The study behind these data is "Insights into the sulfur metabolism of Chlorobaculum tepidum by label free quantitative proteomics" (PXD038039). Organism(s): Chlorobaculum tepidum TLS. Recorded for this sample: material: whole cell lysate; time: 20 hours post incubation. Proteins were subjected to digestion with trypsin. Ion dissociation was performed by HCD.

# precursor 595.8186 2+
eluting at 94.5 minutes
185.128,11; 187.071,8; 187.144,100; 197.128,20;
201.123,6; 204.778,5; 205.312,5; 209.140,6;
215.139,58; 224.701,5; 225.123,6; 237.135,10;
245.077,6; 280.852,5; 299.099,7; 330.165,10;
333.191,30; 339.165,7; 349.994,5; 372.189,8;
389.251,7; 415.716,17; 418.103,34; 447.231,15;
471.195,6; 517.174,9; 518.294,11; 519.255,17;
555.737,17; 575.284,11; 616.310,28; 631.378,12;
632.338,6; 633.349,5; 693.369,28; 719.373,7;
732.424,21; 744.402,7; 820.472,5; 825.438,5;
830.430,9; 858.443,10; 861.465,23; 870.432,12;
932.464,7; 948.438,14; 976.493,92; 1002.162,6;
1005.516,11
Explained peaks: 389.25 (y3) | 518.29 (y4) | 631.38 (y5) | 732.42 (y6) | 861.47 (y7) | 976.49 (y8) | 215.14 (b2) | 330.17 (b3) | 197.13 (b2-H2O) | 187.14 (a2) | 245.08 (internal-DE)
Proposed peptides: {"TLDETIELTR": "99%"}
Modifications: none
Formula: C50H87N13O20
Precursor mass error: +3.0 ppm
Backbone bonds with an ion: 6 of 9
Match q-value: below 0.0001
From protein: Isoprenyl transferase (uppS, Q8KFQ5)
Taxon: Chlorobaculum tepidum
Observed mass: 1189.623 Da
Stretches of unproven order: T1-L2, L8-R10